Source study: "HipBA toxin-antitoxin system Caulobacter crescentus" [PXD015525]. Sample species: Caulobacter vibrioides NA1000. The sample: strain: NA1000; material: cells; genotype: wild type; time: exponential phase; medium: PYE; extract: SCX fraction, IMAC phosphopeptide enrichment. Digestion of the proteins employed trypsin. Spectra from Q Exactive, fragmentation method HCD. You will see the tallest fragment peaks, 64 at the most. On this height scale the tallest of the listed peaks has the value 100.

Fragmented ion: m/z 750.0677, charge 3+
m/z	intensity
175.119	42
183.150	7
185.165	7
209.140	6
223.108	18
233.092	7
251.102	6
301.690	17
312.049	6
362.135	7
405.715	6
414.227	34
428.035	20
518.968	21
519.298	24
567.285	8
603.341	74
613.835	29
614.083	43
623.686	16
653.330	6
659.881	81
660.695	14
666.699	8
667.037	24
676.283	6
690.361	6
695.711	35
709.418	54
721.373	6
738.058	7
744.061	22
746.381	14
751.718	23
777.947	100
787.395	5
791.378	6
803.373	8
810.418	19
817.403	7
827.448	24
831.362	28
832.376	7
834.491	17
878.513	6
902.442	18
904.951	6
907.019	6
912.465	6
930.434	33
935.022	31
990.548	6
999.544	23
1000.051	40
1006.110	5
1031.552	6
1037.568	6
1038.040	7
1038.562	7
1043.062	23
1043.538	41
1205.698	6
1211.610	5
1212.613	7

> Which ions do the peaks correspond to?
| m/z | ion |
|---|---|
| 175.119 | y1 |
| 827.448 | y7 |
| 414.227 | y7^2 |
| 519.298 | y9^2 |
| 603.341 | y11^2 |
| 659.881 | y12^2 |
| 709.418 | y13^2 |
| 777.947 | y14^2 |
| 834.491 | y15^2 |
| 935.022 | y18^2 |
| 623.686 | y18^3 |
| 999.544 | y19^2 |
| 666.699 | y19^3 |
| 1043.062 | y20^2 |
| 695.711 | y20^3 |
| 251.102 | b2 |
| 831.362 | b8 |
| 930.434 | b9 |
| 1211.610 | b12 |
| 810.418 | y7-NH3 |
| 405.715 | y7-NH3^2 |
| 990.548 | y19-H2O^2 |
| 233.092 | b2-H2O |
| 362.135 | b3-H2O |
| 676.283 | b7-H2O |
| 223.108 | a2 |
| 803.373 | a8 |
| 902.442 | a9 |
| 744.061 | p-H2O^3 |
| 1000.051 | y19^2 iso1 |
| 1212.613 | b12 iso1 |

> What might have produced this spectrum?
1. YSEGGSIHVLPAPIPNAVRDR - 99%